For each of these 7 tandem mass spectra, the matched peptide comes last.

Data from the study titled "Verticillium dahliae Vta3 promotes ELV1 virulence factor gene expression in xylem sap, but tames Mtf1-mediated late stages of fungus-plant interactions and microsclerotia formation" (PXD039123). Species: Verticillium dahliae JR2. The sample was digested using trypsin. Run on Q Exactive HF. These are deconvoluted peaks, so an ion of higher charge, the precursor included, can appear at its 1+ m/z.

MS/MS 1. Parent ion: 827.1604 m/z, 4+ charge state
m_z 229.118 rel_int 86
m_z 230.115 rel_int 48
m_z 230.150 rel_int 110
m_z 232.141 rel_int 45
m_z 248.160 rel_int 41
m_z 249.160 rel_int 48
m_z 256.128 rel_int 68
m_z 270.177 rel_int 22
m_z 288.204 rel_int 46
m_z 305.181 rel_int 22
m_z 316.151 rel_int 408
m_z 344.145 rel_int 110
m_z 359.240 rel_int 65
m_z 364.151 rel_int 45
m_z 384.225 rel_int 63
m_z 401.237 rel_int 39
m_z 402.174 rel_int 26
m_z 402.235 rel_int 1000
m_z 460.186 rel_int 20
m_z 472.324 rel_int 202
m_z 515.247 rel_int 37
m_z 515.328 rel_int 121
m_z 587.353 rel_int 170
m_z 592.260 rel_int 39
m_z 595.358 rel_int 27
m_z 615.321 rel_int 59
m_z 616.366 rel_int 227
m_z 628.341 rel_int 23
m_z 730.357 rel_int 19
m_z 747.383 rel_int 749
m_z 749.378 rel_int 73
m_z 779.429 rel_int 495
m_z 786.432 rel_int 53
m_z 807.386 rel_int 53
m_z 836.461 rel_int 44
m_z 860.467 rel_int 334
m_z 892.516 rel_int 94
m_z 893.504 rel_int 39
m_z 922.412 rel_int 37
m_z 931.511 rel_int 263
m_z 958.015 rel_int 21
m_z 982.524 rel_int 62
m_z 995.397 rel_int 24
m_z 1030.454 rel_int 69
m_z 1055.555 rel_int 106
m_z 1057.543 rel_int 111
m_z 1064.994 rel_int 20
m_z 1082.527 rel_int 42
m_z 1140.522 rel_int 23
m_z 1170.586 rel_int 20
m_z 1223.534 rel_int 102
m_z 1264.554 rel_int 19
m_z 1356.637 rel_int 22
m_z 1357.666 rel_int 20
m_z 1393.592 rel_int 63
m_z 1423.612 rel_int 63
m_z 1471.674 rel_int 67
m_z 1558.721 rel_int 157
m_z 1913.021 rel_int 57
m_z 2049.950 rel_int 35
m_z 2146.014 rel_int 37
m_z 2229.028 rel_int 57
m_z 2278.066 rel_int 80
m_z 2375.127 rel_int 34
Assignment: VESQSHTFNYAEPLRVESATQAIC[Carbamidomethyl]DLALR (90%)
Molecular formula: C142H225N41O48S | From protein: Proteasome subunit alpha type (BJF96_g149, A0A444S5Q9) | Residues: 94-122
Peak assignments: 747.38: y6+; 316.15: b3+; 860.47: y7+; 931.51: y8+; 472.32: y4+; 587.35: y5+; 229.12: b2+; 1030.45: b9+; 359.24: y3+; 1393.59: b12+; 1913.02: y17+; 2229.03: b20-H2O+; 288.20: y2+; 364.15: YAE internal; 2146.01: b19+; 2375.13: b21+; 595.36: PLRVE internal; 1064.99: b19-NH3++; 460.19: AIC[Carbamidomethyl]D internal; 730.36: y6-NH3+; 1264.55: b11+

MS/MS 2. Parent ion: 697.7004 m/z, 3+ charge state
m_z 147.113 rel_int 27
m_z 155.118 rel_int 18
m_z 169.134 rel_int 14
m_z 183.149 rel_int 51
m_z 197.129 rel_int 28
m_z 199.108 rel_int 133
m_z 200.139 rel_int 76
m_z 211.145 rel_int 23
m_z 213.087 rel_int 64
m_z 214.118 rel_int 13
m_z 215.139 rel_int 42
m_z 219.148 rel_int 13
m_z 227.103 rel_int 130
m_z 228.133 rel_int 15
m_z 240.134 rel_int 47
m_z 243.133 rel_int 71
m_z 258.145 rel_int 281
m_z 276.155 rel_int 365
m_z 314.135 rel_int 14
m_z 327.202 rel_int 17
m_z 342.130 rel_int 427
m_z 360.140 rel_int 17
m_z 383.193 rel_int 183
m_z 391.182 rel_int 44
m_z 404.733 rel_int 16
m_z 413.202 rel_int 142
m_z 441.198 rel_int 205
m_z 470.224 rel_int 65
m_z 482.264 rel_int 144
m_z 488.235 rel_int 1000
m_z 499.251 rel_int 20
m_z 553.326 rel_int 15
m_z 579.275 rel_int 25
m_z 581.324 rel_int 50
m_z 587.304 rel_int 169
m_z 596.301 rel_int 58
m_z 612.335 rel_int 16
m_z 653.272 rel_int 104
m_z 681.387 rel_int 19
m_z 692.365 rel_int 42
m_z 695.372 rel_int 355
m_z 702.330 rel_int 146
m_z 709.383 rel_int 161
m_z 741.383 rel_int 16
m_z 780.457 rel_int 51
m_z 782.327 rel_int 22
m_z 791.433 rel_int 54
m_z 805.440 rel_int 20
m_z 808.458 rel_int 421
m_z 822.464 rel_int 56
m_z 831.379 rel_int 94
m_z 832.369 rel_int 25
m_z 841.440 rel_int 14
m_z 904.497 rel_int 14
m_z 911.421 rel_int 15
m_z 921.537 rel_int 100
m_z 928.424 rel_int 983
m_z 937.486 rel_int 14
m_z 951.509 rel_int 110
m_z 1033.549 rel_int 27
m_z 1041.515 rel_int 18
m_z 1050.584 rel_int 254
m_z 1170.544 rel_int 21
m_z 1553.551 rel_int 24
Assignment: VPIGDVNLLEIPEDVPDEK (99%)
Molecular formula: C93H151N21O33 | From protein: Alcohol dehydrogenase-like N-terminal domain-containing protein (BJF96_g962, A0A2J8EAS2) | Residues: 182-200
Peak assignments: 488.24: y4+; 928.42: y8+; 342.13: PED internal; 808.46: b8+; 276.16: y2+; 695.37: b7+; 258.15: y2-H2O+; 1050.58: b10+; 441.20: PEDV internal; 383.19: PIGD internal; 587.30: y5+; 702.33: y6+; 482.26: b5+; 199.11: PE-CO internal; 227.10: PE internal; 921.54: b9+; 831.38: y7+; 200.14: NL-CO internal; 243.13: LE internal; 470.22: y4-H2O+; 213.09: PD internal; 596.30: PIGDVN internal; 791.43: b8-NH3+; 183.15: PI-CO internal; 780.46: a8+; 581.32: b6+; 391.18: y3+; 215.14: LE-CO internal; 197.13: b2+; 1033.55: b10-NH3+; 147.11: y1+; 211.15: PI internal; 1170.54: y10+; 1041.52: y9+; 327.20: VNL internal; 228.13: NL internal; 169.13: a2+; 214.12: VN internal

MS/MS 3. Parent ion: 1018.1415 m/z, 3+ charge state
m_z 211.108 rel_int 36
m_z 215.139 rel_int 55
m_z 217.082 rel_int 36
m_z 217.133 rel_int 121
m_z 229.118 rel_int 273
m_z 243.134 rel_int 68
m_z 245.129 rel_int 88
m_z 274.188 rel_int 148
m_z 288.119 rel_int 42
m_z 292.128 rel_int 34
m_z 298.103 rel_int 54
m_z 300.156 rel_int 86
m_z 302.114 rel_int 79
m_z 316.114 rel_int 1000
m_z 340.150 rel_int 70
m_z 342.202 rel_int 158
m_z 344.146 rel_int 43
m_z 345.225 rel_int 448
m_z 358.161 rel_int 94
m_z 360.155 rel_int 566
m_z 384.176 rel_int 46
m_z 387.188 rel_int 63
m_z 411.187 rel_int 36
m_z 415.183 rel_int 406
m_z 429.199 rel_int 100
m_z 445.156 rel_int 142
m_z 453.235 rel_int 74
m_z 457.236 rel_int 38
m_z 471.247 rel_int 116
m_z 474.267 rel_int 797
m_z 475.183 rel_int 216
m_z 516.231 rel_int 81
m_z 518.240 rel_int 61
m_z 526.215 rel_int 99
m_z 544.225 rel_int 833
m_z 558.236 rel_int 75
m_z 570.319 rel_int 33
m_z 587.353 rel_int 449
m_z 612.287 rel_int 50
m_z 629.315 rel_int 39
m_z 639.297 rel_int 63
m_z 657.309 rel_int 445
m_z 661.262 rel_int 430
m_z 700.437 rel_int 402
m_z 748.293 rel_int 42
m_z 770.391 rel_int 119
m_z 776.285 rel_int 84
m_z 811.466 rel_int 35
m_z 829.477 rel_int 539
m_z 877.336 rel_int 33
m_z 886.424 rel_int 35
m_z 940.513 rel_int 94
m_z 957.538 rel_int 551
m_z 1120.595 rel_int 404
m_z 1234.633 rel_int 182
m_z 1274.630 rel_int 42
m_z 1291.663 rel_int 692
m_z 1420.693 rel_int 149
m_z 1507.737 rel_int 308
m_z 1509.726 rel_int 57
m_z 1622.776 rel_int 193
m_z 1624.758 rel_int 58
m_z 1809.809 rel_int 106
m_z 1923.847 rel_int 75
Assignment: DAEVEILDPFDWDSEGNYQELIEAVR (99%)
Molecular formula: C135H198N32O49 | From protein: Uncharacterized protein (BJF96_g442, A0A2J8CI76) | Residues: 95-120
Peak assignments: 316.11: b3+; 544.23: b5+; 474.27: y4+; 1291.66: y11+; 360.16: DPF internal; 957.54: y8+; 829.48: y7+; 587.35: y5+; 345.23: y3+; 657.31: b6+; 661.26: PFDWD internal; 415.18: b4+; 1120.60: y9+; 700.44: y6+; 1507.74: y13+; 229.12: EV internal; 475.18: DPFD internal; 1622.78: y14+; 1234.63: y10+; 342.20: VEI internal; 1420.69: y12+; 274.19: y2+; 217.13: PF-CO internal; 770.39: b7+; 471.25: EVEI internal; 429.20: AEVE internal; 526.22: b5-H2O+; 358.16: EVE internal; 940.51: y8-NH3+; 245.13: PF internal; 300.16: AEV internal; 516.23: a5+; 302.11: DW internal; 340.15: EVE-H2O internal; 243.13: EI internal; 639.30: b6-H2O+; 387.19: a4+; 215.14: EI-CO internal; 298.10: b3-H2O+; 748.29: PFDWDS internal; 1274.63: y11-NH3+; 288.12: a3+; 629.32: a6+; 457.24: y4-NH3+; 211.11: EV-H2O internal; 217.08: SE internal; 811.47: y7-H2O+; 292.13: YQ internal; 570.32: y5-NH3+

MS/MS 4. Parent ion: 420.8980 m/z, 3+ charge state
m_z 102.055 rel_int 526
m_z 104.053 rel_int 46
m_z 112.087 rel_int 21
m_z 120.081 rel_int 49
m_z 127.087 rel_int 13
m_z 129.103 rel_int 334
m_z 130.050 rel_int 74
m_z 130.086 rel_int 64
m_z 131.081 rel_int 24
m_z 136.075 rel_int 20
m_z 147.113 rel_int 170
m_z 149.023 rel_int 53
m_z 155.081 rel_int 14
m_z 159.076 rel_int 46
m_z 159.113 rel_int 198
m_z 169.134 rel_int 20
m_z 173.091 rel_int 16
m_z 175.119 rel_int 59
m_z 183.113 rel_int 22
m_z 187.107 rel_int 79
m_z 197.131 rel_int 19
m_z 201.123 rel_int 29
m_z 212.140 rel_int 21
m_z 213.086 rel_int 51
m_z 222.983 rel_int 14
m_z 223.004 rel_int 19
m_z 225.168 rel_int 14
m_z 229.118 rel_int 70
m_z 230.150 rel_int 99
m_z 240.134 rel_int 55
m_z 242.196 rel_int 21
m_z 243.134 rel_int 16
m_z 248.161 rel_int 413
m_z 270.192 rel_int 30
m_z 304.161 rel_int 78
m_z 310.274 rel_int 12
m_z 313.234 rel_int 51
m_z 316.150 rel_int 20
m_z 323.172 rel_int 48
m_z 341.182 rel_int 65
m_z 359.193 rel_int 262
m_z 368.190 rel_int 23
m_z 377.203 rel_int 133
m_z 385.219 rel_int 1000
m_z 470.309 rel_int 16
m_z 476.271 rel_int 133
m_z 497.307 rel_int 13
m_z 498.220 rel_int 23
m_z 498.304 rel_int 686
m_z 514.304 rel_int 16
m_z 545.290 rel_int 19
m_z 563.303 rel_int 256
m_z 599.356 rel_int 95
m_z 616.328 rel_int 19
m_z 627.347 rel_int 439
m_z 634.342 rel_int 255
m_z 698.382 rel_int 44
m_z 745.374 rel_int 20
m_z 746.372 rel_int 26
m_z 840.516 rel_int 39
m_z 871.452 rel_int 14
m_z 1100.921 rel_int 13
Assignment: RIDLEASVETK (99%)
Molecular formula: C53H93N15O20 | From protein: Clustered mitochondria protein homolog (CLU1, A0A444RVN0) | Residues: 546-556
Peak assignments: 385.22: b3+; 498.30: b4+; 102.06: immonium E; 627.35: b5+; 248.16: y2+; 129.10: y1-H2O+; 359.19: y3-H2O+; 563.30: y5+; 634.34: y6+; 159.11: SV-CO internal; 147.11: y1+; 476.27: y4+; 377.20: y3+; 230.15: y2-H2O+; 187.11: SV internal; 229.12: ID internal; 341.18: b6-NH3++; 130.09: y1-NH3+; 159.08: AS internal; 698.38: b6+; 270.19: b2+; 201.12: ID-CO internal; 131.08: AS-CO internal; 368.19: b3-NH3+; 112.09: immonium R-NH3; 242.20: a2+; 745.37: y7-H2O+; 316.15: SVE internal; 616.33: y6-H2O+; 545.29: y5-H2O+; 243.13: LE internal; 470.31: a4+; 127.09: b2-NH3++

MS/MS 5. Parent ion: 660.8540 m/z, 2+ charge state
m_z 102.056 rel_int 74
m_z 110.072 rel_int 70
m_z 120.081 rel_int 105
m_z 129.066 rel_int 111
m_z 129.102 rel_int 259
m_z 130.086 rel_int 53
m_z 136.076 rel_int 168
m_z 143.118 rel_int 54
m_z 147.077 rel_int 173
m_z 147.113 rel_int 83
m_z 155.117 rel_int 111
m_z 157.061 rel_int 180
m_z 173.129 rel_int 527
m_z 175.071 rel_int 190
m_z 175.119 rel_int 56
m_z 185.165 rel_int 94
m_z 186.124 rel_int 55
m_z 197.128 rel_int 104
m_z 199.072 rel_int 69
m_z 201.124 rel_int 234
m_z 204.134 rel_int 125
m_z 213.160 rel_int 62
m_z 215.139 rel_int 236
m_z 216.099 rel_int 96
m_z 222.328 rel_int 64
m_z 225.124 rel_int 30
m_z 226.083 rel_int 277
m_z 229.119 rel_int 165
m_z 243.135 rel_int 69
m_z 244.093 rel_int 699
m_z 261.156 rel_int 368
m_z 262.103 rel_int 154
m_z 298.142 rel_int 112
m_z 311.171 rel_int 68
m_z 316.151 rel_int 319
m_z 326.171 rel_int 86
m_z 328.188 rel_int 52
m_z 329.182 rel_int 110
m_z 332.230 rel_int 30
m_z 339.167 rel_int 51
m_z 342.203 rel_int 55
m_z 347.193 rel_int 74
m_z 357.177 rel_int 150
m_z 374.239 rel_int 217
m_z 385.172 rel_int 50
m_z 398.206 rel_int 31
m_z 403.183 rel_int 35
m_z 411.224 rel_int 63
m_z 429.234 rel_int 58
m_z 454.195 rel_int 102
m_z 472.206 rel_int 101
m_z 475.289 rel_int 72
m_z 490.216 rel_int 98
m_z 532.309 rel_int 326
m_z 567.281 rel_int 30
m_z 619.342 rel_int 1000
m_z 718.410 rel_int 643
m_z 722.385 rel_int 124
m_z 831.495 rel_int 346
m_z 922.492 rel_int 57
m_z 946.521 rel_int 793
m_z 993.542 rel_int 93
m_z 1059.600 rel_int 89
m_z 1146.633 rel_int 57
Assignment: SSSIDLVSGTLGGK (99%)
Molecular formula: C55H97N15O22
Peak assignments: 619.34: y7+; 946.52: y10+; 244.09: b3-H2O+; 718.41: y8+; 173.13: SI-CO internal; 261.16: y3+; 831.50: y9+; 532.31: y6+; 316.15: SID internal; 129.10: y1-H2O+; 215.14: TL internal; 201.12: SI internal; 374.24: y4+; 175.07: b2+; 157.06: b2-H2O+; 147.08: a2+; 229.12: ID internal; 262.10: b3+; 357.18: b4-H2O+; 204.13: y2+; 298.14: SID-H2O internal; 329.18: GTLG internal; 197.13: TL-H2O internal; 472.21: b5-H2O+; 490.22: b5+; 185.17: LV-CO internal; 1059.60: y11+; 147.11: y1+; 475.29: y5+; 213.16: LV internal; 429.23: SIDL internal; 1146.63: y12+; 342.20: IDL internal; 186.12: y2-H2O+; 130.09: y1-NH3+; 328.19: DLV internal; 403.18: SSID internal

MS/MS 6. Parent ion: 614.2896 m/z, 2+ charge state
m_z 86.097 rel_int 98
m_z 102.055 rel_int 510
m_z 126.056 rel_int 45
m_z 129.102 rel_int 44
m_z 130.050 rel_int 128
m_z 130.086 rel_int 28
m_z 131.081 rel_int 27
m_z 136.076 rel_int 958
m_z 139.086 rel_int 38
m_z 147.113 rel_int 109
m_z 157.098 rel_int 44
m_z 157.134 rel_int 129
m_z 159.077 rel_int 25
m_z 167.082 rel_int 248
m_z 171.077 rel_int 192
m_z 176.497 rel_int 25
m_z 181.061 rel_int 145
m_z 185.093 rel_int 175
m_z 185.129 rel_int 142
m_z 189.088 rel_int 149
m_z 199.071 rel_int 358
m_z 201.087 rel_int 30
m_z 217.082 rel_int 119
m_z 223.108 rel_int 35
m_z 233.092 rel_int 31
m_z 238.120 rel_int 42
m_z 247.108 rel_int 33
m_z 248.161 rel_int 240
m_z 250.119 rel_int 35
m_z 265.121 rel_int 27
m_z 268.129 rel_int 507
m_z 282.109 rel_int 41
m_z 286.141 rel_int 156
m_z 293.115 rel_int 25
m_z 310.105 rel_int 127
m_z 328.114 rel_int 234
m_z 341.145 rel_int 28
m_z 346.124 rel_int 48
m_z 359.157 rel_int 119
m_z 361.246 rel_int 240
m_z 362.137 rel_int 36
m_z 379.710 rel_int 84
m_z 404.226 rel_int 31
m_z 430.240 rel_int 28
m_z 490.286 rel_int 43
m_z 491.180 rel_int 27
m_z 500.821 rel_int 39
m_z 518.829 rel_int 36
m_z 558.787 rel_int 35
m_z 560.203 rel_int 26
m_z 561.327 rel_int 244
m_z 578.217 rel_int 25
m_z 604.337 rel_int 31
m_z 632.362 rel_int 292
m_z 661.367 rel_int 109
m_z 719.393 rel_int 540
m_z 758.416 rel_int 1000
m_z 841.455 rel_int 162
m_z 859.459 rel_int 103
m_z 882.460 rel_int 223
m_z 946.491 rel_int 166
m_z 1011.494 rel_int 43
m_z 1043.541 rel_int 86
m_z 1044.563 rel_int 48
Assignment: ESEYSAAELTK (99%)
Molecular formula: C52H82N12O22
Peak assignments: 136.08: immonium Y; 719.39: y7+; 102.06: a1+; 199.07: b2-H2O+; 632.36: y6+; 561.33: y5+; 361.25: y3+; 248.16: y2+; 328.11: b3-H2O+; 882.46: y8+; 189.09: a2+; 217.08: b2+; 359.16: SAAE internal; 147.11: y1+; 86.10: immonium L/I; 346.12: b3+; 129.10: y1-H2O+; 490.29: y4+; 1011.49: y9+; 201.09: AE internal; 130.09: y1-NH3+; 265.12: EY-CO internal; 491.18: b4-H2O+; 131.08: SA-CO internal; 578.22: b5-H2O+; 159.08: SA internal; 293.12: EY internal

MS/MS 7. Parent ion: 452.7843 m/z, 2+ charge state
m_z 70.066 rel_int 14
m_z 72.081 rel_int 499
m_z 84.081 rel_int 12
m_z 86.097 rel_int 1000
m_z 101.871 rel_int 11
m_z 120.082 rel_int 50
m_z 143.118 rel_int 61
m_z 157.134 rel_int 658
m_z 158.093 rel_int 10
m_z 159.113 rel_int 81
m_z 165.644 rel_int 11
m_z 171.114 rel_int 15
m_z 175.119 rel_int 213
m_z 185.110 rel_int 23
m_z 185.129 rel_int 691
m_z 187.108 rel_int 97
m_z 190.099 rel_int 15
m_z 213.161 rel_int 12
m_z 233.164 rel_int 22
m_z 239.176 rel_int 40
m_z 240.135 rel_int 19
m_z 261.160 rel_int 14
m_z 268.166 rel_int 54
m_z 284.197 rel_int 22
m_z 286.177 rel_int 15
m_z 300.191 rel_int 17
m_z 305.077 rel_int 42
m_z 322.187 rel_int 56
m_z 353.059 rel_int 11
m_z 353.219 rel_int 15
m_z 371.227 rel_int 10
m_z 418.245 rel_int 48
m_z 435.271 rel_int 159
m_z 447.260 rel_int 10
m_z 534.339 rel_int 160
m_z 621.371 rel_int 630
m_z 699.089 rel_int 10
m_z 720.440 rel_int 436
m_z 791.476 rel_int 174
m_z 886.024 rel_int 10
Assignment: LAVSVLFR (99%)
Molecular formula: C43H73N11O10
Peak assignments: 86.10: immonium L/I; 185.13: b2+; 157.13: a2+; 621.37: y5+; 72.08: immonium V; 720.44: y6+; 175.12: y1+; 791.48: y7+; 534.34: y4+; 435.27: y3+; 187.11: VS internal; 159.11: VS-CO internal; 143.12: AV-CO internal; 322.19: y2+; 268.17: VSV-H2O internal; 120.08: immonium F; 418.25: y3-NH3+; 233.16: LF-CO internal; 284.20: b3+; 300.19: SVL internal; 353.22: b4-H2O+; 286.18: VSV internal; 171.11: AV internal; 261.16: LF internal; 213.16: VL internal; 158.09: y1-NH3+; 371.23: b4+; 447.26: SVLF internal